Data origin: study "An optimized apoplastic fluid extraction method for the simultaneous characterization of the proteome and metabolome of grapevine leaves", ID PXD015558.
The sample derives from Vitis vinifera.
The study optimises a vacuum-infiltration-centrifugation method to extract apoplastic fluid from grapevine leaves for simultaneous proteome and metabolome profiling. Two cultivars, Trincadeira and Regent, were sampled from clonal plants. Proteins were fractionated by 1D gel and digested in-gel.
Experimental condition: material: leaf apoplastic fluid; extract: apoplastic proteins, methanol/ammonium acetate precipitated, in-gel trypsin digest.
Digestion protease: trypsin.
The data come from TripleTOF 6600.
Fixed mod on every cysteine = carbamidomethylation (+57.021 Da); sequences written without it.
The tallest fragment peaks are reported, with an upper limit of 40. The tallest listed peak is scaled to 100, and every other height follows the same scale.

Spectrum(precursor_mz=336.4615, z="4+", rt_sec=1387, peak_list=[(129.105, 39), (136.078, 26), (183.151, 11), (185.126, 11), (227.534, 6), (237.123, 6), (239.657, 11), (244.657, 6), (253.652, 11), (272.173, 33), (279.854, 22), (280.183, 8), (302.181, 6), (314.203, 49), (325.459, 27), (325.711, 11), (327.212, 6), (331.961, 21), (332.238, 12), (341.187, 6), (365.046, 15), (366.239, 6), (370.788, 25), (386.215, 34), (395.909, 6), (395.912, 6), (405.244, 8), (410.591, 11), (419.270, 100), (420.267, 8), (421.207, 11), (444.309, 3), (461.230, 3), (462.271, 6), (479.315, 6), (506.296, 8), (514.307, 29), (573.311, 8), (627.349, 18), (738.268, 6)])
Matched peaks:
m/z 136.078: imm(Y)
m/z 244.657: b4-H2O²⁺
m/z 253.652: b4²⁺
m/z 272.173: y2
m/z 279.854: y7³⁺
m/z 280.183: y7³⁺ 13C
m/z 302.181: b5²⁺
m/z 314.203: y5²⁺
m/z 331.961: precursor-H2O⁴⁺
m/z 386.215: y3
m/z 405.244: b3
m/z 410.591: y10³⁺
m/z 419.270: y7²⁺
m/z 479.315: b8²⁺
m/z 506.296: b4
m/z 514.307: y4
Peptide call: IKYTPLLKNPR
How sure: almost certain, 99%
Modifications: none | Formula: C63H107N17O15 | Calculated monoisotopic mass: 1341.8133 Da | Mass error: +2.7 ppm | Bonds covered: 8 of 10